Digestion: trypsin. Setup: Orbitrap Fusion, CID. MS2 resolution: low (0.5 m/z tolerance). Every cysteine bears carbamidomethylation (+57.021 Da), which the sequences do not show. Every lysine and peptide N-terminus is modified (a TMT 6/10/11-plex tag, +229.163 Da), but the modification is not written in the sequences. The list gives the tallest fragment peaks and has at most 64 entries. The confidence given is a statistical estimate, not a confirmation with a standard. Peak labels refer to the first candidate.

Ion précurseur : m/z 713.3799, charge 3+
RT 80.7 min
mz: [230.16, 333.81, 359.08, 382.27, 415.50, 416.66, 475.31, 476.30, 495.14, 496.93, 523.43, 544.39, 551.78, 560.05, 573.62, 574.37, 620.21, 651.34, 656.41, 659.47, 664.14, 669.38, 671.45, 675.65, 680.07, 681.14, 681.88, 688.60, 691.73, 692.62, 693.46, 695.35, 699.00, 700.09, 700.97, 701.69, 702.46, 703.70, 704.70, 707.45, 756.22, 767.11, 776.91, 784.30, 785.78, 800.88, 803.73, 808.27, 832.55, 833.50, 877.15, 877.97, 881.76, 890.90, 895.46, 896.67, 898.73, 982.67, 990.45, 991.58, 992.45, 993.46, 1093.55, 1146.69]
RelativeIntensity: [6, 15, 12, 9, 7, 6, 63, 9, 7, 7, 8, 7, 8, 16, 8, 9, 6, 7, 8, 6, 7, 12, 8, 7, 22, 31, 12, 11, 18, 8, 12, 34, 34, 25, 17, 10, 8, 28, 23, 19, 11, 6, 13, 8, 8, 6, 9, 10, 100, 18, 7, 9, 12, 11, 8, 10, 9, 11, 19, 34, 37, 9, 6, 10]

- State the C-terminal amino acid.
  Residue: arginine (R).

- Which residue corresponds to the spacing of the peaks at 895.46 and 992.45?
  A residue mass of 97.05, that of proline (P), matches the observed gap of 96.99.

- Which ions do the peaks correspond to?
  y4	475.31
y7	808.27
y8	895.46
y9	992.45
y9²⁺	496.93
y10	1093.55
y13²⁺	680.07
y15²⁺	776.91
y17²⁺	898.73
b8²⁺	523.43
b9	1146.69
b14²⁺	832.55
b17²⁺	982.67
y3-NH3	359.08
precursor-H2O³⁺	707.45
y4 M+1	476.30
y9 M+1	993.46

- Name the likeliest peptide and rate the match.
  LSRPPPPATPSSMDVNSR
Estimated confidence: 99%